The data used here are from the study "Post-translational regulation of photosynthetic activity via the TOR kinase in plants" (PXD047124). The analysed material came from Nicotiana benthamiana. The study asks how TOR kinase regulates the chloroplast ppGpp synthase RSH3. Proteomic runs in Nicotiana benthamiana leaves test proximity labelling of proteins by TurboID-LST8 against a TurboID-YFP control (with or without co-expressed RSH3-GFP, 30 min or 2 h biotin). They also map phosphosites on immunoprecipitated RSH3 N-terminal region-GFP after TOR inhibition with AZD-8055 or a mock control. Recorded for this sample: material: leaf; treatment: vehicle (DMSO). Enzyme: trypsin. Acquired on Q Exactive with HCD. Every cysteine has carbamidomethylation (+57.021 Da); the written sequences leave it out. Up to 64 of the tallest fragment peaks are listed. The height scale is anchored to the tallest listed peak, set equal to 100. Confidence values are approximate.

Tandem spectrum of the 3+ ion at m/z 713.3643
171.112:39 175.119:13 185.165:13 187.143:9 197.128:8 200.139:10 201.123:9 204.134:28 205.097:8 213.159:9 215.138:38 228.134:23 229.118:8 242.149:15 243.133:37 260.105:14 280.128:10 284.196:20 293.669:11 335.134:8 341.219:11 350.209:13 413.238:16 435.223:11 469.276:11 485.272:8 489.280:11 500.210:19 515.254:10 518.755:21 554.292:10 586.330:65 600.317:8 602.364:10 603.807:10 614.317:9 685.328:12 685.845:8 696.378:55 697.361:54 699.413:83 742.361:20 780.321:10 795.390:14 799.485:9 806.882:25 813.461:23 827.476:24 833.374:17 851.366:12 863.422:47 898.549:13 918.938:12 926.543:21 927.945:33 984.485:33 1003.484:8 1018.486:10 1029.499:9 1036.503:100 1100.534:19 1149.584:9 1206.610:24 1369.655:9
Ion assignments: y2 (204.134), y9 (1036.503), y9^2+ (518.755), y10 (1149.584), y11 (1206.610), y11^2+ (603.807), y13^2+ (742.361), y14^2+ (806.882), y15^2+ (863.422), y16^2+ (927.945), y17^2+ (984.485), b2 (171.112), b3 (284.196), b4 (413.238), y9-H2O (1018.486), y16-H2O^2+ (918.938), NYG internal (335.134)
Sequence: AVIELENYGLPFSRTEDGK
Est. probability: 99%
Calculated monoisotopic mass: 2137.0691 Da
Share of listed intensity explained: 35%
Protein match: Succinate dehydrogenase [ubiquinone] flavoprotein subunit 1, mitochondrial (LOC107795955, A0AC58T294)
Protein positions: 132-150
Measured neutral mass: 2137.071 Da
Order not fixed by the main ion series: A1-V2, N7-Y8, P11-D17, G18-K19